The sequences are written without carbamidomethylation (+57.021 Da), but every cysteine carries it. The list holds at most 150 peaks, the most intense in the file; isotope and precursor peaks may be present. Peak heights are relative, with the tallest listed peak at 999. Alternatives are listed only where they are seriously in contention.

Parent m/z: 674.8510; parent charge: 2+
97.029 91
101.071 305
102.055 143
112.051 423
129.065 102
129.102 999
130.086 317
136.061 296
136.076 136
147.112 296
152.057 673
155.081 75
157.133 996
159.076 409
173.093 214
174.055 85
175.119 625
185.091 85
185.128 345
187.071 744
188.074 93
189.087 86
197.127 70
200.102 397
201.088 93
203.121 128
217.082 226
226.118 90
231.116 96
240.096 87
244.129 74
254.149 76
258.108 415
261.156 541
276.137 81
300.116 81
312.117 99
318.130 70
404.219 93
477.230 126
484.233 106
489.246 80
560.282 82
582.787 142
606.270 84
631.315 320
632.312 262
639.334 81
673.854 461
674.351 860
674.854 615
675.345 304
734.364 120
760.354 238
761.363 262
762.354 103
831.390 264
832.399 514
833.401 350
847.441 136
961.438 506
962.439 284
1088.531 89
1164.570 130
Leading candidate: ALSETLKETDNK
Certainty: 0.99
Next best: none close
Calculated monoisotopic mass: 1347.6882 Da | Bond coverage: 8 of 11 | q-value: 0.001 | Source protein: Uncharacterized protein (PANT1444_LOCUS3807, A0A7S0HD95) | Position in protein: 176-187 | Species: Phaeocystis antarctica | Observed mass: 1347.687 Da
Fragment annotation: y1-H2O 129.102, a2 157.133, prec²⁺ 674.854, y2 261.156, b2 185.128, y1-NH3 130.086, y1 147.112, imm(E) 102.055, y10²⁺ 582.787, y7 847.441, y10 1164.570, y4 477.230, y6 734.364, b5-H2O 484.233, b10 1088.531, y5 606.270, y11²⁺ 639.334, SET-H2O internal 300.116, b3-H2O 254.149, y2-NH3 244.129, SET internal 318.130
Likely also present: DAAQEAEAAQADR, charge 2, m/z 673.30; its peaks: y1 175.119, b2 187.071, b3 258.108, y6 631.315, y7 760.354, y8 831.390

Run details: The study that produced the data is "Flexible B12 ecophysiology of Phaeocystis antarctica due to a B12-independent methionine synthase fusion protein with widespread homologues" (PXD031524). Species of origin: Phaeocystis antarctica. The proteins had been digested by trypsin. Instrument for these spectra: Q Exactive.